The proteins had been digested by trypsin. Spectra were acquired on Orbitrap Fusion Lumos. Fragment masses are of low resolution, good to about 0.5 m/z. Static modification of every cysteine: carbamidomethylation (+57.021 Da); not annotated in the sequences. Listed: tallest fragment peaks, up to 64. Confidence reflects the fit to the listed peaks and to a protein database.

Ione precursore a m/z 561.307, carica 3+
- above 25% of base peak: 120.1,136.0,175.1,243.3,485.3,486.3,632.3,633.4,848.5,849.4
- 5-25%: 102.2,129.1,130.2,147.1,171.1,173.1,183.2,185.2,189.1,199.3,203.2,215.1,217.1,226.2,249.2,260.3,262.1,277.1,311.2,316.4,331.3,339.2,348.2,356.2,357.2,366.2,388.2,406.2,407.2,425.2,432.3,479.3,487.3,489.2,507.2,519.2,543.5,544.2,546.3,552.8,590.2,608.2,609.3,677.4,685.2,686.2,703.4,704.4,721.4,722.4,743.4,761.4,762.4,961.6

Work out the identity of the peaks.
147.1 → y1
260.3 → y2
331.3 → y3
388.2 → y4
485.3 → y5
243.3 → y5²⁺
632.3 → y6
761.4 → y7
848.5 → y8
425.2 → y8²⁺
961.6 → y9
203.2 → b2
366.2 → b3
479.3 → b4
608.2 → b5
721.4 → b6
129.1 → y1-H2O
175.1 → a2
590.2 → b5-H2O or b10-H2O²⁺
120.1 → immonium F
136.0 → immonium Y
486.3 → y5+i
609.3 → b5+i
633.4 → y6+i
722.4 → b6+i
849.4 → y8+i

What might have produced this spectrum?
TTYLELLSEFPGALK 0.99